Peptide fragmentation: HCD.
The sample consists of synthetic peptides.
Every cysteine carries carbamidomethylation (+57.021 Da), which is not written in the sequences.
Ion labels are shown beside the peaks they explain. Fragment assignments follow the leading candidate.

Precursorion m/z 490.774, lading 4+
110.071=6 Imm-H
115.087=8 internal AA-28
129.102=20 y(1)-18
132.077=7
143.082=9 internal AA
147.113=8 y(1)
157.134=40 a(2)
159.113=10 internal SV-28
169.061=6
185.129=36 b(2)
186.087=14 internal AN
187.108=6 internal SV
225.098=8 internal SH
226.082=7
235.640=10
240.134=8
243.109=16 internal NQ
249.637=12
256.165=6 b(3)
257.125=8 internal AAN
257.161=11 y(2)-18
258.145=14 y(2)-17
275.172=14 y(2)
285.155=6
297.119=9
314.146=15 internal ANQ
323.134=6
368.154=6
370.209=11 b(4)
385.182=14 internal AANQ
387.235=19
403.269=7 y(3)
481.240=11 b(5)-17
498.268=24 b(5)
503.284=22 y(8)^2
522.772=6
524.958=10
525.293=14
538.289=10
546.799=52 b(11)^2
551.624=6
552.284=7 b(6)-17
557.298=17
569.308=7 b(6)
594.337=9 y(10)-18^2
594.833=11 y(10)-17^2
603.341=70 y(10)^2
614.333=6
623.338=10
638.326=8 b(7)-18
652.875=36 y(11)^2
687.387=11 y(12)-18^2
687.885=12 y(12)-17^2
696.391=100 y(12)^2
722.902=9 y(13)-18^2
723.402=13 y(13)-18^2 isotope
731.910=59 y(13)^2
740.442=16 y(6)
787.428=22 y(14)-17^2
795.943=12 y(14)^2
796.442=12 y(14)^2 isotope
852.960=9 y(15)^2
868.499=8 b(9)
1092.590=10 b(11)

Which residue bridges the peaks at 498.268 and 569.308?
Subtraction gives 71.040, which matches the residue mass of alanine (A) (71.037).

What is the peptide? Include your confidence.
1. IAANQASVISHQHLSKQK, very strong, 99%

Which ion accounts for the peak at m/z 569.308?
The peak at m/z 569.308 belongs to b(6), i.e. the first 6 residues (IAANQA), charge 1+.